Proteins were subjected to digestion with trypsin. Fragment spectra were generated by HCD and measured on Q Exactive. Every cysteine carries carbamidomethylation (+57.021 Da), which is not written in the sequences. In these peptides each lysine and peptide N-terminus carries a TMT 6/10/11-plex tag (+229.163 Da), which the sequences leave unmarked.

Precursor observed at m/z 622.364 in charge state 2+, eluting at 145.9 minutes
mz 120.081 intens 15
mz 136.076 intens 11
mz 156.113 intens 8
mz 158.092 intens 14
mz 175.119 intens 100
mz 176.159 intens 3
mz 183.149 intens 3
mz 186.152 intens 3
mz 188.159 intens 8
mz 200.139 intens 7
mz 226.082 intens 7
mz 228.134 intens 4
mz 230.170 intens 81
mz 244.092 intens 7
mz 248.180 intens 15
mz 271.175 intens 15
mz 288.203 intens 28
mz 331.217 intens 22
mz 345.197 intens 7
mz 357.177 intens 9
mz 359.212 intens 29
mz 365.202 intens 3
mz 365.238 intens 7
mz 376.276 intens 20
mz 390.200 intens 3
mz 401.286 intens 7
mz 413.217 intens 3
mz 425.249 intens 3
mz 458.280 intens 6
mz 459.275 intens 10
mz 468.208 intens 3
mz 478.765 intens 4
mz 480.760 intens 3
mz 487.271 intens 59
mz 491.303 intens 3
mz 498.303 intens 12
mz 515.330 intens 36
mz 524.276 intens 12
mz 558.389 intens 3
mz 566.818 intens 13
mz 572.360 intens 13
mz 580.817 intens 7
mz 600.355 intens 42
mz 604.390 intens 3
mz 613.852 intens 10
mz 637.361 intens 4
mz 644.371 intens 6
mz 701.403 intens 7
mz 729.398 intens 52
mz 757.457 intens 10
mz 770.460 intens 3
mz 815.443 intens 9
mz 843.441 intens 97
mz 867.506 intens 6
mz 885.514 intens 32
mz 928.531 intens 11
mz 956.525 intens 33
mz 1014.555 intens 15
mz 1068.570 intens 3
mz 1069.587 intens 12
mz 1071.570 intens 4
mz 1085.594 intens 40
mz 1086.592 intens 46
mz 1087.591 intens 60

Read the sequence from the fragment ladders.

Precursor m/z = 622.364, charge = 2+, neutral mass = 1242.713 Da.

y series, reading in from the C-terminus, initial value water plus a proton (19.018):
y1 175.119: +156.101 = R
y2 288.203: +113.084 = L/I
y3 401.286: +113.083 = L/I
y4 515.330: +114.044 = N
y5 644.371: +129.041 = E
y6 757.457: +113.086 = L/I
y7 885.514: +128.057 = Q
From the last y ion to the whole peptide (MH+): 358.21 = E with the terminal +229.16

Take a proton (1.007) as the start and read the b series from the N-terminus:
b1 359.212: +358.205 = E with the terminal +229.16
b2 487.271: +128.059 = Q
b3 600.355: +113.084 = L/I
b4 729.398: +129.043 = E
b5 843.441: +114.043 = N
b6 956.525: +113.084 = L/I
Whole peptide (MH+, less water) minus the last b ion: 269.19 = a gap consistent with L/I + R

For the matched peptide, EQIENLLR, the calculated mass is 1242.713 Da. The ladders do not distinguish L from I.

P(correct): 99%
Fragment annotation: y1-NH3 = 158.092; y1 = 175.119; NL-CO internal = 200.139; EN-H2O internal = 226.082; NL internal = 228.134; intact tag = 230.170; EN internal = 244.092; y2-NH3 = 271.175; y2 = 288.203; a1 = 331.217; IEN internal = 357.177; b1 = 359.212; y3 = 401.286; a2 = 459.275; b2 = 487.271; y4-NH3 = 498.303; y4 = 515.330; a3 = 572.360; b3 = 600.355; precursor-NH3^2 = 613.852; y5 = 644.371; a4 = 701.403; b4 = 729.398; y6 = 757.457; a5 = 815.443; b5 = 843.441; y7-H2O = 867.506; y7 = 885.514; a6 = 928.531; b6 = 956.525